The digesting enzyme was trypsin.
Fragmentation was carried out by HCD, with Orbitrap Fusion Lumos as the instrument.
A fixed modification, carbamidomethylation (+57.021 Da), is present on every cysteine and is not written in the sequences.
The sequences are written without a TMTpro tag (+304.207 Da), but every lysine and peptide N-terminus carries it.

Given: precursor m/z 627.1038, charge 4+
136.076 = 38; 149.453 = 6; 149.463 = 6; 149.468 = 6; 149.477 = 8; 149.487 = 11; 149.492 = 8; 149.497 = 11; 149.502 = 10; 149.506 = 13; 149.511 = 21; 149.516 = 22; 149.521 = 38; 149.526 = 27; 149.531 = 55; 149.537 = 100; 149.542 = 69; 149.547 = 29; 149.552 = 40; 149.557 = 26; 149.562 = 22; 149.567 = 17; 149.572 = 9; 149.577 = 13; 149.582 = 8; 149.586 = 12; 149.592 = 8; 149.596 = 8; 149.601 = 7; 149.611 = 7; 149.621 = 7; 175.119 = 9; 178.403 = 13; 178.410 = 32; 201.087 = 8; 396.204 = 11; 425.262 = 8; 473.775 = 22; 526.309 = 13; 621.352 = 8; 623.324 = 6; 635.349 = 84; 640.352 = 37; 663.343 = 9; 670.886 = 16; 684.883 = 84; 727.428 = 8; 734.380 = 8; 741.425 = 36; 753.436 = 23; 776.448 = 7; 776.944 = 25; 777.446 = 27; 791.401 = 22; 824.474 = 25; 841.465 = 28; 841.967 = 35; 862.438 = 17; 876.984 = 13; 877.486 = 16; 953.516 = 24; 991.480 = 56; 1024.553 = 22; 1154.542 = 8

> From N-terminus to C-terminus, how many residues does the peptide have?
Its length is 20 residues.

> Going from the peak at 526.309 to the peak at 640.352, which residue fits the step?
The residue matching the gap of 114.043 is asparagine (N), residue mass 114.043.

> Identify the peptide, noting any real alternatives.
SGRPPFPPEVLAEALNTHLR
Probability correct: 0.99
Other candidates: nothing close

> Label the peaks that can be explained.
175.119 = y1+; 425.262 = y3+; 473.775 = b6++; 526.309 = y4+; 623.324 = y5-NH3+; 635.349 = b9++; 640.352 = y5+; 684.883 = b10++; 741.425 = b11++; 753.436 = y6+; 776.944 = b12++; 777.446 = b12++ 13C; 824.474 = y7+; 841.465 = b13++; 841.967 = b13++ 13C; 876.984 = b14++; 877.486 = b14++ 13C; 953.516 = y8+; 1024.553 = y9+

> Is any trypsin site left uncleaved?
Zero missed sites.

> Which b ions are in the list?
b6, b9, b10, b11, b12, b13 and b14.

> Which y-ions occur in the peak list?
y1, y3, y4, y5, y6, y7, y8 and y9.

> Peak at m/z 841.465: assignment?
The ion at m/z 841.465 is b13++, corresponding to the first 13 residues (SGRPPFPPEVLAE), charge 2+.